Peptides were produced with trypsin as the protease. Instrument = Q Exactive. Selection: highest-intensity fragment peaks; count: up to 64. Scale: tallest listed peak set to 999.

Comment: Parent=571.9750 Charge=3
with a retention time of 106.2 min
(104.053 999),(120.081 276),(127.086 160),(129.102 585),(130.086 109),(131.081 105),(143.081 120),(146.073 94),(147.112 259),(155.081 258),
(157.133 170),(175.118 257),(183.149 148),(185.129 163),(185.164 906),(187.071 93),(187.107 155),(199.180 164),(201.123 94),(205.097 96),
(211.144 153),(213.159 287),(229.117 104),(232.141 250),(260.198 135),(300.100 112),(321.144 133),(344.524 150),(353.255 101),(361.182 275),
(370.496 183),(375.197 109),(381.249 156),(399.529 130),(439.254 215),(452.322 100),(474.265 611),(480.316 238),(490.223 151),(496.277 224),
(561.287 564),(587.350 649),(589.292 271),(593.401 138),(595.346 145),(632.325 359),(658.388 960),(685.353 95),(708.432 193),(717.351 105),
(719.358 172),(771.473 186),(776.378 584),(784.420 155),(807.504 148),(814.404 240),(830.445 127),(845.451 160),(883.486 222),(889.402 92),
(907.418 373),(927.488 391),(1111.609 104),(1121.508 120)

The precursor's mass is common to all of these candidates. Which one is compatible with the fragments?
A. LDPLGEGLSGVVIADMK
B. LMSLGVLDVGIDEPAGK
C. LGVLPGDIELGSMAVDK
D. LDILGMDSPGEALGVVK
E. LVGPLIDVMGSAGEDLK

Which one? E, LVGPLIDVMGSAGEDLK. Series b and y, matched ions: 4 for A, 1 for B, 3 for C, 2 for D and 13 for E.

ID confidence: 99%
Peak annotations:
147.112 → y1
260.198 → y2
561.287 → y5
632.325 → y6
719.358 → y7
776.378 → y8
907.418 → y9
1121.508 → y11
213.159 → b2
480.316 → b5
593.401 → b6
708.432 → b7
807.504 → b8
129.102 → y1-H2O
130.086 → y1-NH3
889.402 → y9-H2O
185.164 → a2
452.322 → a5
381.249 → internal GPLI
439.254 → internal PLID
104.053 → Imm-M